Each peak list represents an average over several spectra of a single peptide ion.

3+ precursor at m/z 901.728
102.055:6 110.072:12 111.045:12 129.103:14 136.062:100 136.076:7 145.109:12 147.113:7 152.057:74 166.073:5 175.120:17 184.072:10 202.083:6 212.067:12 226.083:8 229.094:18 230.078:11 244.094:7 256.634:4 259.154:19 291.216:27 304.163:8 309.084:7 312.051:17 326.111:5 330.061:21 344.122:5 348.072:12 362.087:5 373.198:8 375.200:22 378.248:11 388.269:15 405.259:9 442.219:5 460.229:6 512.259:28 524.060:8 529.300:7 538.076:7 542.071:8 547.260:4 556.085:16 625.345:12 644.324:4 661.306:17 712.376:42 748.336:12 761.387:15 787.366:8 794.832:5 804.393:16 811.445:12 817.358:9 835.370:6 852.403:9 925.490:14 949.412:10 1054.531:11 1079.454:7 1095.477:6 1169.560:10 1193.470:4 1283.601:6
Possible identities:
- (itraq4)-NNSSNSSNENNNNDENVSLHAER (0.99)
Modifications: an iTRAQ 4-plex tag on the N-terminus | Elemental formula: C100[13C]3H163N38[15N]O47 | Cleavages seen: 19 of 22 | Residues the ladder does not order: E9-N12
Annotation:
  175.120 y1
  304.163 y2
  375.200 y3
  512.259 y4
  256.634 y4 2+
  625.345 y5
  712.376 y6
  811.445 y7
  925.490 y8
  1054.531 y9
  1169.560 y10
  1283.601 y11
  259.154 b1
  373.198 b2
  460.229 b3
  547.260 b4
  661.306 b5
  748.336 b6
  835.370 b7
  949.412 b8
  442.219 b3-H2O
  817.358 b7-H2O
  344.122 internal NND
  102.055 immonium E
  110.072 immonium H
  145.109 cleaved tag

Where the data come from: The material is from Plasmodium falciparum. Acquired with HCD fragmentation.